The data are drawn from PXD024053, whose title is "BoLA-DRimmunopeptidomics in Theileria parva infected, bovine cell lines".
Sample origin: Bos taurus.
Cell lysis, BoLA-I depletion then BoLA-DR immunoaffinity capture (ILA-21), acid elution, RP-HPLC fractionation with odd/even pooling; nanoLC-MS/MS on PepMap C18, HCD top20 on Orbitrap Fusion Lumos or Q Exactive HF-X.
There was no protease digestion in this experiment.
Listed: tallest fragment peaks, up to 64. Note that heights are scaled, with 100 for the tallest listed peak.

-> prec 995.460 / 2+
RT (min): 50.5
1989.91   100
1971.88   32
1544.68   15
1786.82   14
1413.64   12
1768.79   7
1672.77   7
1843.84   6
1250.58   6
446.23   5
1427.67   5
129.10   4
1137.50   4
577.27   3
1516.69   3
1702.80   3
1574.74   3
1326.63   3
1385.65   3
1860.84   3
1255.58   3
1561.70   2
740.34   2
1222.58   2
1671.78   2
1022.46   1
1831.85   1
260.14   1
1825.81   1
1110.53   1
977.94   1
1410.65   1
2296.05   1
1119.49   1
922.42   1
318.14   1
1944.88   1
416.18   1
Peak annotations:
mz,ion
318.14,y3 +NGQ
446.23,y4 +K
577.27,y5 +M
740.34,y6 +Y
1255.58,y10
1326.63,y11 +A
1427.67,y12 +T
1574.74,y13 +F
1702.80,y14 +Q
1831.85,y15 +E
416.18,b4
1022.46,b9
1137.50,b10 +D
1250.58,b11 +L
1413.64,b12 +Y
1544.68,b13 +M
1672.77,b14 +K
1786.82,b15 +N
1843.84,b16 +G
922.42,b16(2+)
1410.65,y12-NH3
1119.49,b10-H2O
1768.79,b15-H2O
1222.58,a11
1385.65,a12
1516.69,a13
1989.91,precursor
260.14,int MK
Proposed sequence: GTEQFTAMRDLYMKNGQ 99%
Calculated monoisotopic mass: 1988.9084 Da; Intensity explained: 81%; Bonds covered: 14 of 16; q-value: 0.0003